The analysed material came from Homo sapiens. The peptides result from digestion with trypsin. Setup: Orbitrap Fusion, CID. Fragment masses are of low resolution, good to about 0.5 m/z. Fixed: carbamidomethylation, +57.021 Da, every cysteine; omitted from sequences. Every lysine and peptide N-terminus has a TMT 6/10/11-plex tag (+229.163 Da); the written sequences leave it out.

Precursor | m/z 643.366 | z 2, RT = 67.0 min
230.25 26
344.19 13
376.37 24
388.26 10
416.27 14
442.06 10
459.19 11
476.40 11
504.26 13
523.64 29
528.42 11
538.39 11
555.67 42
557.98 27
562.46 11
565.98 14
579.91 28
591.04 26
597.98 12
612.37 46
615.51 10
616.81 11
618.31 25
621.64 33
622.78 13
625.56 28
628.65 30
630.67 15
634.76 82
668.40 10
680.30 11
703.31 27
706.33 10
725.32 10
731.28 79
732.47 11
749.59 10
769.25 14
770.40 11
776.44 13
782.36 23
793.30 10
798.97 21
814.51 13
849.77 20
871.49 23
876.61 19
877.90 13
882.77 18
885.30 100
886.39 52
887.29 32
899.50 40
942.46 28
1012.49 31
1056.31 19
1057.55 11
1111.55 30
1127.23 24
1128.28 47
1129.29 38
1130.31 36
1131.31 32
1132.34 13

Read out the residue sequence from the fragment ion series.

From precursor m/z 643.366 and charge 2+, the neutral mass comes to 1284.717 Da.

y series, C-terminal residue first, counted from water plus a proton (19.018):
y ion 668.40: +649.38 = a gap that this step does not resolve
y ion 725.32: +56.92 = G
y ion 782.36: +57.04 = G
y ion 942.46: +160.10 = C(+57.02)
Remainder from the last y ion to MH+: 343.26 = N with the terminal +229.16

From the N-terminus, the b series, with one proton (1.007) as its origin:
b1 344.19: +343.18 = N with the terminal +229.16
b2 504.26: +160.07 = C(+57.02)
b ion 618.31: +114.05 = a gap consistent with N, or G + G
b ion 731.28: +112.97 = L/I
b ion 899.50: +168.22 = a gap (could be A + P, in either order)
b ion 1012.49: +112.99 = L/I
b ion 1111.55: +99.06 = V
The last b ion falls 156.16 short of MH+ minus water, which corresponds to R

So far the sequence reads NCGGL{168.22}LVR, with masses in place of the unread parts. Leu and Ile weigh the same, so both are written L.

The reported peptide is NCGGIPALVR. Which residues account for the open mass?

168.22 Da is PA, whose residues add up to 168.090.
Whole peptide: calculated 1284.718 Da, measured 1284.717.

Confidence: 99%
Fragment annotation: 731.28 = b5; 899.50 = b7; 1012.49 = b8; 1111.55 = b9; 942.46 = y9; 703.31 = a5; 618.31 = b4; 782.36 = y8; 344.19 = b1; 504.26 = b2; 732.47 = b5 M+1; 725.32 = y7; 668.40 = y6